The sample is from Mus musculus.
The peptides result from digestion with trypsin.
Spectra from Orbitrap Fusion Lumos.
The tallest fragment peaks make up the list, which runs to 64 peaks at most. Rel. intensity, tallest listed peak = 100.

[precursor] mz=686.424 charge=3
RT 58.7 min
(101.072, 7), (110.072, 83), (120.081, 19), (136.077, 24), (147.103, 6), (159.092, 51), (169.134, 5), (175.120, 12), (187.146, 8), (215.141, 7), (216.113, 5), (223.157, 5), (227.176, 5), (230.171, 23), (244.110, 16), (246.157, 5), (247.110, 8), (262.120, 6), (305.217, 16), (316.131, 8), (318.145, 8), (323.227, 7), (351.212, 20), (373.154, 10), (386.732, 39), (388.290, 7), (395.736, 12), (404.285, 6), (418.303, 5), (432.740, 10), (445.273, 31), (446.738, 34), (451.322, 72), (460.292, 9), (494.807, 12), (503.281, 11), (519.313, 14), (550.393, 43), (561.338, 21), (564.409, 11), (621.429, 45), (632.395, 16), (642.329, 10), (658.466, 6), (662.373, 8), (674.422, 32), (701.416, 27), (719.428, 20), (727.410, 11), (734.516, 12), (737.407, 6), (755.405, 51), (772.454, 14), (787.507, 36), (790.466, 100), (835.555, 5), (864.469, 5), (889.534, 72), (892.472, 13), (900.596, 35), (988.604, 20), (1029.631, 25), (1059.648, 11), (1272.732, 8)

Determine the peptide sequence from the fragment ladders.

The precursor's neutral mass is 2056.250 Da, given m/z 686.424 and charge 3+.

y ladder, read from the C-terminal end, beginning with water plus a proton (19.018):
y1 451.322: +432.304 = K(+304.21)
y2 550.393: +99.071 = V
y3 621.429: +71.036 = A
y4 734.516: +113.087 = L/I
y5 835.555: +101.039 = T
Last y ion to whole peptide (MH+): 1221.70 = a stretch that the mass alone does not identify

The b-ion series, read from the N-terminus, with a start of 1.007 (one proton):
b1 404.285: +403.278 = V with the terminal +304.21
b2 519.313: +115.028 = D
b3 632.395: +113.082 = L/I
b4 719.428: +87.033 = S
b5 790.466: +71.038 = A
b6 889.534: +99.068 = V
b7 988.604: +99.070 = V
b8 1059.648: +71.044 = A

From b 1059.648, y 835.555 and the neutral mass: 163.06 = Y

This spectrum was matched to (tmtpro)-VDISAVVAYTIAVK(tmtpro), which has a computed mass of 2056.243 Da. These steps cannot tell L from I.

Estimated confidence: very high
Peak identities: 136.077 -> Imm-Y; 305.217 -> cleaved tag; 404.285 -> b1; 451.322 -> y1; 519.313 -> b2; 550.393 -> y2; 621.429 -> y3; 632.395 -> b3; 701.416 -> b4-H2O; 719.428 -> b4; 734.516 -> y4; 772.454 -> b5-H2O; 790.466 -> b5; 835.555 -> y5; 889.534 -> b6; 988.604 -> b7; 1059.648 -> b8